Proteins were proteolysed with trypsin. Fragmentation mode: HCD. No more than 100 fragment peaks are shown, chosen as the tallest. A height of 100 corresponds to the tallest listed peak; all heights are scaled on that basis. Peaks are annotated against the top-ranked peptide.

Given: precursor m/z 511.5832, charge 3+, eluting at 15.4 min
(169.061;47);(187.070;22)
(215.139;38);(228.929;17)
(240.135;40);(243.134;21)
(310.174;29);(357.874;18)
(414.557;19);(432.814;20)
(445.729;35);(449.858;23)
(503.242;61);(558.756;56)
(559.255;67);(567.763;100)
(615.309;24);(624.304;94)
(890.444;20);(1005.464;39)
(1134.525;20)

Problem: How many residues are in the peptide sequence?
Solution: 13 residues in total.

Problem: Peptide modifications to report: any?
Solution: No modifications to list.

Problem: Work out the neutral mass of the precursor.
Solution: Computed: 1531.728 Da. Method: (m/z − 1.00728) × 3.

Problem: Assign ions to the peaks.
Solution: 169.061: b(2)-H2O, 187.070: b(2), 215.139: LE-CO internal, 243.134: LE internal, 310.174: y(2), 445.729: y(7)++, 503.242: y(8)++, 558.756: y(9)-H2O++, 559.255: y(9)-NH3++, 567.763: y(9)++, 615.309: y(10)-H2O++, 624.304: y(10)++, 890.444: y(7), 1005.464: y(8), 1134.525: y(9)

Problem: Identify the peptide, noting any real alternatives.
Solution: EGVLEDSNKNHYK
Confidence: 99%

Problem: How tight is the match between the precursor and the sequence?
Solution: The calculated m/z is 511.5828, so the error is +0.7 ppm.